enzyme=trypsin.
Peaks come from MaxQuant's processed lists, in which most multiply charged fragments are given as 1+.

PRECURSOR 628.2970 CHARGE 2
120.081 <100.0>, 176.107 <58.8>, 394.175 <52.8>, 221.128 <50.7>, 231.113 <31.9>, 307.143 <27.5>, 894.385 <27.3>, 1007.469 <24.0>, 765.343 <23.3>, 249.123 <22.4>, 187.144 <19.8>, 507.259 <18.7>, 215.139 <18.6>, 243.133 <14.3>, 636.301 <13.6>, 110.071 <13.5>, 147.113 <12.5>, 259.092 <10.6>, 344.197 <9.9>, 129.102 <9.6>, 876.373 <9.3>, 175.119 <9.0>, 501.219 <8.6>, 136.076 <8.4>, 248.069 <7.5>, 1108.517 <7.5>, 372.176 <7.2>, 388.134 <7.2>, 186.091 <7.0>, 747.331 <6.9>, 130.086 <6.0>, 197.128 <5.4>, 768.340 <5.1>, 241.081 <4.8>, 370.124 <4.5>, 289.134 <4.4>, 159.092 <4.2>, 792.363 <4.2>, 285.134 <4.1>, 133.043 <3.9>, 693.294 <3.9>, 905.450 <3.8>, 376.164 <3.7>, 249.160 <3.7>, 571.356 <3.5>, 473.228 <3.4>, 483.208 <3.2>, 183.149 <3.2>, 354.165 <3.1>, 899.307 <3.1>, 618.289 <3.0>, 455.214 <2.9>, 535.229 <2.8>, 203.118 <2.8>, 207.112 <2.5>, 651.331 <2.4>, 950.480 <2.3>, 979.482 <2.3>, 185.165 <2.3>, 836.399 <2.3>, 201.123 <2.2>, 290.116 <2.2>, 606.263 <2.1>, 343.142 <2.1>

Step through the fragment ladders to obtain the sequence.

Precursor m/z 628.2970, charge 2+, neutral mass 1254.579 Da.

y ions, from the C-terminus, starting at water plus a proton (19.018):
y1 147.113: +128.095 = K
y2 307.143: +160.030 = C(+57.02)
y3 394.175: +87.032 = S
y4 507.259: +113.084 = L/I
y5 636.301: +129.042 = E
y6 765.343: +129.042 = E
y7 894.385: +129.042 = E
y8 1007.469: +113.084 = L/I
y9 1108.517: +101.048 = T
How far from the last y ion to MH+? 147.07 = F

Matched to FTLEEEISC[Carbamidomethyl]K, 1254.580 Da calc. The ladders do not distinguish L from I.

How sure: confident
Fragment assignments: immonium F 120.081, y1-H2O 129.102, y1-NH3 130.086, immonium C(cam) 133.043, y1 147.113, TL-CO internal 187.144, TL-H2O internal 197.128, IS internal 201.123, TL internal 215.139, a2 221.128, b2-H2O 231.113, EE-H2O internal 241.081, LE internal 243.133, SC[Carbamidomethyl] internal 248.069, b2 249.123, EE internal 259.092, y2-H2O 289.134, y2-NH3 290.116, y2 307.143, b3-H2O 344.197, LEE-H2O internal 354.165, EEE-H2O internal 370.124, LEE internal 372.176, y3-H2O 376.164, EEE internal 388.134, y3 394.175, LEEE internal 501.219, y4 507.259, y5-H2O 618.289, y5 636.301, y6-H2O 747.331, y6 765.343, y7-H2O 876.373, y7 894.385, y8 1007.469, y9 1108.517